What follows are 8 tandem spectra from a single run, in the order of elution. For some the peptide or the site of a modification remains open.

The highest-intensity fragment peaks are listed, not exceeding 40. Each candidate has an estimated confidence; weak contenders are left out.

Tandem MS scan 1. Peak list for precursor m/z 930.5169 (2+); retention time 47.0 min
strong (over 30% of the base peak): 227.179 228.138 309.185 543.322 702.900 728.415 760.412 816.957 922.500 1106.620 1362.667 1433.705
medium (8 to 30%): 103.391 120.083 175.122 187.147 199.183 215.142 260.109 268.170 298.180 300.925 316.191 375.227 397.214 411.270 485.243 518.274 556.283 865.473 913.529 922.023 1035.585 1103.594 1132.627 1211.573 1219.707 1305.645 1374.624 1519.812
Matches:
- ININ(deam)GGAIALGHPIGASGAR [0.99]
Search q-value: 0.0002
Fragment annotation: y1+ at 175.122, b2+ at 228.138, PIG internal at 268.170, y6+ at 518.274, y16++ at 702.900, y8+ at 728.415, y17++ at 760.412, y18++ at 816.957, y9+ at 865.473, y10+ at 922.500, y11+ at 1035.585, y12+ at 1106.620, b12+ at 1132.627, y13+ at 1219.707, y17+ at 1519.812

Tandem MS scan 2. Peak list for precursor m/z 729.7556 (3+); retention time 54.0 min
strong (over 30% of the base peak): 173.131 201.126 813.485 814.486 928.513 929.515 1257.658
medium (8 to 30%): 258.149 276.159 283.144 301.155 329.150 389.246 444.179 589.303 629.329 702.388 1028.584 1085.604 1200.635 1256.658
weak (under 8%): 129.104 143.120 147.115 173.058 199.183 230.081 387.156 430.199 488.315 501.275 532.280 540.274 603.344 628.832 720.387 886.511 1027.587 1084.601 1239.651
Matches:
- LTNFVANKGELIAIIGPSGSGK as its M+1 isotope [0.85]
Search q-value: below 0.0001
Fragment annotation: y1-H2O+ at 129.104, y1+ at 147.115, y6+ at 532.280, y7+ at 589.303, y8+ at 702.388, y10+ at 886.511

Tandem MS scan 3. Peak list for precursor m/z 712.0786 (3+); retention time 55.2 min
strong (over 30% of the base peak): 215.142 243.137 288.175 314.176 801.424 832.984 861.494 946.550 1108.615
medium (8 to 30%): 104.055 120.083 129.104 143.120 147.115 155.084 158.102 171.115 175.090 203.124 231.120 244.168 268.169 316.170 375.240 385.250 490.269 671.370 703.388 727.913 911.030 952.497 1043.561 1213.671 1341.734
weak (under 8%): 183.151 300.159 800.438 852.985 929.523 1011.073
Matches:
- LEAVGPILQGLNKPVN(deam)DLSR [0.80]
- LEAVGPILQGLN(deam)KPVNDLSR [0.10]
Fragment annotation (top candidate): AV-CO internal at 143.120, GP internal at 155.084, AV internal at 171.115, a2+ at 215.142, b2+ at 243.137, GPI internal at 268.169, EAV internal at 300.159, b3+ at 314.176, y3+ at 375.240, y4+ at 490.269, y12++ at 671.370, y13++ at 727.913, y7+ at 801.424, y15++ at 832.984, y16-NH3++ at 852.985, y16++ at 861.494, y17++ at 911.030, y8+ at 929.523, y18++ at 946.550, y19++ at 1011.073, y9+ at 1043.561, y11+ at 1213.671, y12+ at 1341.734

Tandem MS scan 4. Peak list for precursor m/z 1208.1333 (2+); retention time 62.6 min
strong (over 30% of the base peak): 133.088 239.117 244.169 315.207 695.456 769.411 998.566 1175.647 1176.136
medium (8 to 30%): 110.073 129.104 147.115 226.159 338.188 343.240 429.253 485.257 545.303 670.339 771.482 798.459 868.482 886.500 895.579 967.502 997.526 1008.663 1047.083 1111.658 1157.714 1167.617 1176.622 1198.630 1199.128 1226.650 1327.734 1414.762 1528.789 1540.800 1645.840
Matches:
- HTVFGQVVEGM(ox)DLVDLISDVPK as its M+1 isotope [0.99]
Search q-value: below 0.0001
Fragment annotation: immonium H at 110.073, y1-H2O+ at 129.104, y1+ at 147.115, y2-H2O+ at 226.159, b2+ at 239.117, y2+ at 244.169, b3+ at 338.188, y3+ at 343.240, b4+ at 485.257, y5+ at 545.303, b6+ at 670.339, b7+ at 769.411, b8+ at 868.482, y8+ at 886.500, b9+ at 997.526, prec-H2O++ at 1198.630, prec-NH3++ at 1199.128

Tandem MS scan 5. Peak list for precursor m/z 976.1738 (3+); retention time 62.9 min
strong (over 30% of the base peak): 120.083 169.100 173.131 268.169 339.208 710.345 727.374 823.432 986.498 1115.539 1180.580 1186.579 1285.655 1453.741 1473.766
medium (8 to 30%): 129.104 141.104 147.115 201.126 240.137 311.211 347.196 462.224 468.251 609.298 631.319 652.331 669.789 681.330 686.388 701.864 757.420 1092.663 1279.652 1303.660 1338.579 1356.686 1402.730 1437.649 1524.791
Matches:
- SLNN(deam)SSIKESLEVAPAVAEYLTFDAEK [0.50]
- SLN(deam)NSSIKESLEVAPAVAEYLTFDAEK [0.40]
Fragment annotation (top candidate): immonium F at 120.083, y1-H2O+ at 129.104, AP-CO internal at 141.104, y1+ at 147.115, AP internal at 169.100, a2+ at 173.131, b2+ at 201.126, APA internal at 240.137, VAP internal at 268.169, VAPA internal at 339.208, y3+ at 347.196, y4+ at 462.224, PAVAE internal at 468.251, y5+ at 609.298, PAVAEY internal at 631.319, b12++ at 652.331, b13++ at 701.864, y6+ at 710.345, y13++ at 727.374, y7+ at 823.432, y8+ at 986.498, y9+ at 1115.539, y10+ at 1186.579, y11+ at 1285.655, b12+ at 1303.660, y12+ at 1356.686, b13+ at 1402.730, y13+ at 1453.741, b14+ at 1473.766, y14+ at 1524.791

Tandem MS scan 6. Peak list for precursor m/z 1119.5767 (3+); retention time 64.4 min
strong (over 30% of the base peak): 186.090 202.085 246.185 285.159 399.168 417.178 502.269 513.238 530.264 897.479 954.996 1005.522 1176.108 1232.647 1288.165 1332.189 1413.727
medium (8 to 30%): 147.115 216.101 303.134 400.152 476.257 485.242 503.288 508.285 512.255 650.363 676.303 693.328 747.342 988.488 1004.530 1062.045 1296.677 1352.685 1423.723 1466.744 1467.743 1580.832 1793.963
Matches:
- SNTNIYAQLIDDVN(deam)GVTLASASNIEKDFDVK as its M+1 isotope [0.90]
Fragment annotation: y1+ at 147.115, b2+ at 202.085, NT internal at 216.101, y2+ at 246.185, b3+ at 303.134, b4-H2O+ at 399.168, b4-NH3+ at 400.152, b4+ at 417.178, IYAQ internal at 476.257, a5+ at 502.269, y4+ at 508.285, b5-H2O+ at 512.255, b5-NH3+ at 513.238, b5+ at 530.264, b6-NH3+ at 676.303, b6+ at 693.328, b7-NH3+ at 747.342, y17++ at 897.479, y18++ at 954.996, b9-NH3+ at 988.488, y19++ at 1004.530, b9+ at 1005.522, y20++ at 1062.045, y22++ at 1176.108, y23++ at 1232.647, y24-NH3++ at 1288.165, y24++ at 1296.677, y25++ at 1332.189, y12+ at 1352.685, y26++ at 1413.727, y13+ at 1423.723, y17+ at 1793.963

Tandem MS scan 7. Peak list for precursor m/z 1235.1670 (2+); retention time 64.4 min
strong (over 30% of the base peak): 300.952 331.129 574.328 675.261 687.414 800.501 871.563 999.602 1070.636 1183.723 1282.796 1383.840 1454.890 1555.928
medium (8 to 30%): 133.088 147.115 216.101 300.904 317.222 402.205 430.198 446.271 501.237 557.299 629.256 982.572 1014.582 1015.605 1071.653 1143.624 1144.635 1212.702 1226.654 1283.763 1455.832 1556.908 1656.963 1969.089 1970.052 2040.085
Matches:
- TNDVAGD(-h2o)GTTTATVLAQALIQEGLK [0.45]
- TNDVAGDGT(-h2o)TTATVLAQALIQEGLK [0.35]
Fragment annotation (top candidate): y1+ at 147.115, b2+ at 216.101, y3+ at 317.222, b3+ at 331.129, a4+ at 402.205, b4+ at 430.198, y4+ at 446.271, b5+ at 501.237, y5-NH3+ at 557.299, y5+ at 574.328, y6+ at 687.414, y7+ at 800.501, y9-NH3+ at 982.572, y9+ at 999.602, y10+ at 1070.636, y11+ at 1183.723, prec-NH3++ at 1226.654, y12+ at 1282.796, y13+ at 1383.840, y14+ at 1454.890, y15+ at 1555.928, y16+ at 1656.963, y20+ at 1969.089

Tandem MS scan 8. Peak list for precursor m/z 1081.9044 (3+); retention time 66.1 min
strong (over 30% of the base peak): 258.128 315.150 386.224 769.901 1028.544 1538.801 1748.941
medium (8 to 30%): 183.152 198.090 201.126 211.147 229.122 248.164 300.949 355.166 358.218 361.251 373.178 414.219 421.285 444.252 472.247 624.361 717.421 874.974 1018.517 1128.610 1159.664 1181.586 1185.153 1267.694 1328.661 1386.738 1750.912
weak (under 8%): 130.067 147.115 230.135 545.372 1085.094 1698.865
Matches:
- DLSGVSSTQISLPFITAGSN(deam)GPMHLEITLTR [0.80]
Fragment annotation: a2+ at 201.126, b2+ at 229.122, b4-H2O+ at 355.166, LPF internal at 358.218, b4+ at 373.178, a5+ at 444.252, b5+ at 472.247, y19++ at 1028.544, y20++ at 1085.094, y21++ at 1128.610, y22++ at 1185.153, y11+ at 1267.694, y26++ at 1386.738, y16+ at 1698.865

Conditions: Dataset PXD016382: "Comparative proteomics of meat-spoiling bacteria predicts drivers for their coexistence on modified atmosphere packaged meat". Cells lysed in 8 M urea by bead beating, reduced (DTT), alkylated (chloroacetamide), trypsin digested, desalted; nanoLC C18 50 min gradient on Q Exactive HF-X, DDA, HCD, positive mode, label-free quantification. The sample: material: bacterial cells; medium: meat simulation medium; time: exponential growth phase. The proteins had been digested by trypsin. Acquisition: HCD on Q Exactive HF-X.